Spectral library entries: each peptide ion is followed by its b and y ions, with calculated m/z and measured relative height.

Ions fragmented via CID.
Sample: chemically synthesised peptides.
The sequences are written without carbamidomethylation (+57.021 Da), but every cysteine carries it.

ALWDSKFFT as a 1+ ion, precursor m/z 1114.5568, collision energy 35
995.499 ... 100 [b8]
848.430 ... 73 [b7]
701.362 ... 16 [b6]
573.267 ... 15 [b5]
629.329 ... 10 [y5]
930.436 ... 9 [y7]
486.235 ... 6 [b4]
542.297 ... 4 [y4]
744.356 ... 4 [y6]
371.208 ... 2 [b3]
414.202 ... 1 [y3]
1043.520 ... 1 [y8]

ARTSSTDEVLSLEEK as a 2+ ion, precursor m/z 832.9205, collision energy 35
719.332 ... 100 [b7]
719.351 ... 100 [y13^2]
1389.686 ... 89 [b13]
1060.527 ... 89 [b10]
947.443 ... 70 [b9]
605.314 ... 57 [y5]
946.509 ... 55 [y8]
1061.536 ... 43 [y9]
1260.643 ... 42 [b12]
848.374 ... 40 [b8]
1518.728 ... 37 [b14]
718.398 ... 35 [y6]
1147.559 ... 34 [b11]
817.467 ... 24 [y7]
518.282 ... 14 [y4]
276.155 ... 13 [y2]
405.198 ... 12 [y3]
1437.696 ... 10 [y13]
797.402 ... 10 [y14^2]
759.868 ... 9 [b14^2]
604.305 ... 7 [b6]
574.283 ... 6 [b11^2]
1249.616 ... 6 [y11]
1162.584 ... 5 [y10]
530.767 ... 4 [b10^2]
1336.648 ... 4 [y12]
503.257 ... 3 [b5]
416.225 ... 2 [b4]
695.346 ... 2 [b13^2]
474.225 ... 2 [b9^2]
329.193 ... 2 [b3]
668.828 ... 1 [y12^2]
625.312 ... 1 [y11^2]
424.691 ... 1 [b8^2]
531.272 ... 1 [y9^2]
409.237 ... 1 [y7^2]
360.170 ... 1 [b7^2]

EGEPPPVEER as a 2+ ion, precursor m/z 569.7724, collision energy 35
412.219 ... 100 [y7^2]
823.431 ... 27 [y7]
726.378 ... 9 [y6]
316.114 ... 7 [b3]
629.325 ... 6 [y5]
433.204 ... 5 [y3]
304.162 ... 3 [y2]
363.693 ... 3 [y6^2]
476.740 ... 2 [y8^2]
532.273 ... 1 [y4]
175.119 ... 1 [y1]
315.166 ... 1 [y5^2]
835.383 ... 1 [b8]
706.341 ... 1 [b7]
510.219 ... 1 [b5]
964.426 ... 1 [b9]
187.071 ... 1 [b2]
505.251 ... 1 [y9^2]
1009.495 ... 1 [y9]
952.473 ... 1 [y8]
607.272 ... 1 [b6]

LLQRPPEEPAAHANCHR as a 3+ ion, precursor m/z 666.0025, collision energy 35
657.289 ... 100 [y5]
517.241 ... 56 [y9^2]
963.526 ... 54 [b8]
586.251 ... 40 [y4]
834.483 ... 32 [b7]
743.336 ... 29 [y13^2]
794.347 ... 28 [y6]
885.416 ... 22 [y15^2]
397.677 ... 21 [y6^2]
1202.653 ... 20 [b11]
911.444 ... 16 [b16^2]
511.335 ... 14 [b4]
566.311 ... 14 [b10^2]
705.878 ... 13 [b13^2]
865.385 ... 12 [y7]
581.762 ... 11 [y10^2]
433.196 ... 10 [y7^2]
601.830 ... 10 [b11^2]
646.283 ... 8 [y11^2]
1131.616 ... 7 [b10]
472.209 ... 7 [y3]
530.793 ... 7 [b9^2]
762.900 ... 7 [b14^2]
482.267 ... 6 [b8^2]
821.387 ... 6 [y14^2]
1033.474 ... 6 [y9]
468.714 ... 6 [y8^2]
608.388 ... 5 [b5]
670.359 ... 5 [b12^2]
936.422 ... 4 [y8]
842.915 ... 4 [b15^2]
329.148 ... 4 [y5^2]
312.178 ... 3 [y2]
1060.579 ... 3 [b9]
941.958 ... 3 [y16^2]
355.234 ... 2 [b3]
227.175 ... 1 [b2]
353.224 ... 1 [b6^2]
1162.517 ... 1 [y10]
1291.560 ... 1 [y11]
1339.712 ... 1 [b12]
256.171 ... 1 [b4^2]

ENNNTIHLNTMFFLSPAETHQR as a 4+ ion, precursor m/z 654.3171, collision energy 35
666.838 ... 100 [y11^2]
715.030 ... 95 [y18^3]
715.330 ... 95 [b12^2]
519.770 ... 78 [y9^2]
681.347 ... 68 [y17^3]
643.653 ... 63 [y16^3]
593.304 ... 58 [y10^2]
732.359 ... 53 [y12^2]
419.712 ... 52 [y7^2]
463.228 ... 48 [y8^2]
791.059 ... 46 [y20^3]
782.882 ... 40 [y13^2]
838.417 ... 38 [y7]
753.044 ... 32 [y19^3]
444.895 ... 30 [y11^3]
839.904 ... 24 [y14^2]
541.284 ... 22 [y4]
925.449 ... 20 [y8]
771.364 ... 13 [b20^3]
488.575 ... 13 [y12^3]
741.364 ... 13 [y6]
597.966 ... 11 [y15^3]
788.864 ... 9 [b13^2]
896.446 ... 9 [y15^2]
670.327 ... 8 [y5]
522.257 ... 8 [y13^3]
829.073 ... 7 [y21^3]
576.276 ... 7 [b10^2]
395.872 ... 6 [y10^3]
440.236 ... 6 [y3]
845.406 ... 6 [b14^2]
823.369 ... 6 [b7]
560.272 ... 6 [y14^3]
573.226 ... 6 [b5]
303.178 ... 6 [y2]
371.186 ... 5 [y6^2]
472.179 ... 5 [b4]
1038.533 ... 5 [y9]
686.310 ... 4 [b6]
964.975 ... 4 [y16^2]
937.449 ... 3 [b16^2]
814.050 ... 3 [b21^3]
412.188 ... 3 [b7^2]
244.093 ... 2 [b2]
1021.517 ... 2 [y17^2]
936.453 ... 2 [b8]
1037.489 ... 2 [b18^2]
271.146 ... 2 [y4^2]
358.136 ... 1 [b3]
280.144 ... 1 [y7^3]
1151.544 ... 1 [b10]
1050.496 ... 1 [b9]
309.154 ... 1 [y8^3]
247.793 ... 1 [y6^3]
972.967 ... 1 [b17^2]
1282.584 ... 1 [b11]
1332.670 ... 1 [y11]
224.114 ... 1 [y5^3]
1186.084 ... 1 [y20^2]
1429.653 ... 1 [b12]
1220.571 ... 1 [b21^2]

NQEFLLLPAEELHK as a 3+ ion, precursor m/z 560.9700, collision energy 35
719.901 ... 100 [y12^2]
655.341 ... 56 [y5]
655.379 ... 56 [y11^2]
412.219 ... 54 [y7^2]
823.431 ... 48 [y7]
745.388 ... 21 [b6]
581.845 ... 19 [y10^2]
243.109 ... 17 [b2]
525.303 ... 15 [y9^2]
468.761 ... 14 [y8^2]
858.472 ... 8 [b7]
372.151 ... 7 [b3]
632.304 ... 4 [b5]
936.515 ... 4 [y8]
526.298 ... 3 [y4]
519.220 ... 3 [b4]
726.378 ... 3 [y6]
783.930 ... 2 [y13^2]
397.256 ... 1 [y3]
1049.599 ... 1 [y9]
199.132 ... 1 [y3^2]
767.899 ... 1 [b13^2]
328.174 ... 1 [y5^2]
284.172 ... 1 [y2]
1026.562 ... 1 [b9]
1162.683 ... 1 [y10]
1155.604 ... 1 [b10]
955.525 ... 1 [b8]

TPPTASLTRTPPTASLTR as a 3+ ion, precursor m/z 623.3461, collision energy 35
835.465 ... 100 [y16^2]
786.939 ... 7 [y15^2]
700.896 ... 7 [y13^2]
736.415 ... 5 [y14^2]
600.838 ... 5 [y11^2]
421.740 ... 4 [y8^2]
610.835 ... 4 [b12^2]
513.783 ... 4 [b10^2]
842.473 ... 3 [y8]
745.420 ... 2 [y7]
657.380 ... 2 [y12^2]
199.108 ... 2 [b2]
463.259 ... 1 [b9^2]
550.315 ... 1 [y10^2]
562.309 ... 1 [b11^2]
1026.558 ... 1 [b10]
668.361 ... 1 [b7]
468.245 ... 1 [b5]
883.992 ... 1 [y17^2]
943.521 ... 1 [y9]
696.878 ... 1 [b14^2]
555.277 ... 1 [b6]
648.367 ... 1 [y6]
472.264 ... 1 [y9^2]
476.283 ... 1 [y4]
740.394 ... 1 [b15^2]
847.460 ... 1 [b17^2]
769.409 ... 1 [b8]
661.359 ... 1 [b13^2]
296.160 ... 1 [b3]
373.214 ... 1 [y7^2]
1099.622 ... 1 [y10]
547.320 ... 1 [y5]
796.936 ... 1 [b16^2]
397.208 ... 1 [b4]
925.510 ... 1 [b9]
389.251 ... 1 [y3]
274.164 ... 1 [y5^2]
276.167 ... 1 [y2]
195.129 ... 1 [y3^2]
324.687 ... 1 [y6^2]
175.119 ... 1 [y1]
1123.611 ... 1 [b11]

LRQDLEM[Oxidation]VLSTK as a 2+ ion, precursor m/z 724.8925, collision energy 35
1114.593 ... 100 [b9]
513.278 ... 98 [b4]
694.380 ... 74 [y6]
1001.508 ... 67 [b8]
335.193 ... 65 [y3]
755.405 ... 58 [b6]
936.507 ... 56 [y8]
1201.625 ... 39 [b10]
448.277 ... 38 [y4]
1051.534 ... 32 [y9]
501.258 ... 30 [b8^2]
902.440 ... 26 [b7]
1302.672 ... 24 [b11]
626.362 ... 21 [b5]
248.160 ... 19 [y2]
451.724 ... 18 [b7^2]
547.345 ... 18 [y5]
1179.593 ... 15 [y10]
823.423 ... 12 [y7]
270.192 ... 11 [b2]
557.800 ... 10 [b9^2]
601.316 ... 9 [b10^2]
398.251 ... 6 [b3]
668.350 ... 4 [y11^2]
526.271 ... 4 [y9^2]
412.215 ... 2 [y7^2]
590.300 ... 2 [y10^2]
468.757 ... 1 [y8^2]
378.206 ... 1 [b6^2]

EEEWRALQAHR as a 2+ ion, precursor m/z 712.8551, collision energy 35
695.395 ... 100 [y6]
519.291 ... 90 [y8^2]
583.812 ... 57 [y9^2]
648.334 ... 55 [y10^2]
1250.591 ... 31 [b10]
624.358 ... 13 [y5]
1113.532 ... 10 [b9]
625.799 ... 10 [b10^2]
511.274 ... 9 [y4]
383.215 ... 6 [y3]
557.270 ... 6 [b9^2]
1042.495 ... 5 [b8]
730.315 ... 5 [b5]
312.178 ... 3 [y2]
914.437 ... 3 [b7]
426.252 ... 2 [y7^2]
801.353 ... 2 [b6]
1166.618 ... 1 [y9]
388.135 ... 1 [b3]
259.092 ... 1 [b2]
401.180 ... 1 [b6^2]
348.201 ... 1 [y6^2]
1295.660 ... 1 [y10]
1037.575 ... 1 [y8]
851.496 ... 1 [y7]

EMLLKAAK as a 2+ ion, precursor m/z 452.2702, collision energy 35
643.450 ... 100 [y6]
387.749 ... 65 [y7^2]
530.366 ... 63 [y5]
417.282 ... 47 [y4]
289.187 ... 32 [y3]
757.428 ... 28 [b7]
322.229 ... 27 [y6^2]
261.090 ... 25 [b2]
147.113 ... 17 [y1]
374.174 ... 13 [b3]
218.150 ... 10 [y2]
487.258 ... 8 [b4]
615.353 ... 7 [b5]
686.391 ... 4 [b6]
774.491 ... 4 [y7]
379.217 ... 2 [b7^2]
265.687 ... 1 [y5^2]
209.145 ... 1 [y4^2]
308.180 ... 1 [b5^2]

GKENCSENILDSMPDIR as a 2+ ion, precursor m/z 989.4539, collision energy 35
718.355 ... 100 [y6]
1260.552 ... 95 [b11]
946.466 ... 66 [y8]
1690.705 ... 56 [b15]
833.382 ... 55 [y7]
1478.625 ... 40 [b13]
500.283 ... 35 [y4]
1173.593 ... 28 [y10]
1389.668 ... 27 [y12]
1145.526 ... 27 [b10]
960.943 ... 25 [y16^2]
805.315 ... 24 [b7]
1032.442 ... 22 [b9]
288.203 ... 21 [y2]
631.323 ... 21 [y5]
919.357 ... 18 [b8]
1059.550 ... 17 [y9]
1302.636 ... 12 [y11]
1347.584 ... 12 [b12]
1663.741 ... 10 [y14]
573.266 ... 8 [b10^2]
1549.698 ... 7 [y13]
902.398 ... 7 [b16^2]
788.343 ... 7 [b14^2]
676.272 ... 7 [b6]
589.240 ... 6 [b5]
832.374 ... 5 [y14^2]
674.296 ... 5 [b12^2]
775.353 ... 4 [y13^2]
1792.784 ... 4 [y15]
403.230 ... 3 [y3]
695.338 ... 3 [y12^2]
587.300 ... 3 [y10^2]
530.279 ... 2 [y9^2]
460.182 ... 1 [b8^2]
429.209 ... 1 [b4]
1575.678 ... 1 [b14]
315.166 ... 1 [b3]

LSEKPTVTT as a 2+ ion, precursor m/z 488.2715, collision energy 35
755.430 ... 100 [b7]
428.742 ... 79 [b8^2]
856.477 ... 74 [b8]
775.420 ... 41 [y7]
221.113 ... 33 [y2]
201.123 ... 17 [b2]
518.282 ... 12 [y5]
862.452 ... 11 [y8]
646.377 ... 10 [y6]
458.261 ... 9 [b4]
656.361 ... 6 [b6]
330.166 ... 5 [b3]
431.729 ... 2 [y8^2]
388.213 ... 2 [y7^2]
378.219 ... 1 [b7^2]
320.182 ... 1 [y3]
555.314 ... 1 [b5]
421.229 ... 1 [y4]
278.160 ... 1 [b5^2]
328.684 ... 1 [b6^2]

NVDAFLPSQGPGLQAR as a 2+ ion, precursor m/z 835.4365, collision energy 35
1010.538 ... 100 [y10]
660.335 ... 33 [b6]
1123.622 ... 19 [y11]
698.394 ... 15 [y7]
547.251 ... 9 [b5]
826.453 ... 8 [y8]
972.479 ... 7 [b9]
641.373 ... 6 [y6]
1270.690 ... 6 [y12]
1296.658 ... 4 [b13]
728.881 ... 4 [y14^2]
1029.500 ... 3 [b10]
374.215 ... 2 [y3]
400.183 ... 2 [b4]
562.315 ... 2 [y11^2]
505.773 ... 2 [y10^2]
913.485 ... 2 [y9]
1424.717 ... 2 [b14]
329.146 ... 1 [b3]
1495.754 ... 1 [b15]
757.388 ... 1 [b7]
1456.754 ... 1 [y14]
671.367 ... 1 [y13^2]
1341.727 ... 1 [y13]
544.320 ... 1 [y5]
635.849 ... 1 [y12^2]
487.299 ... 1 [y4]
246.156 ... 1 [y2]
778.415 ... 1 [y15^2]
1126.553 ... 1 [b11]
1183.574 ... 1 [b12]
457.246 ... 1 [y9^2]
844.420 ... 1 [b8]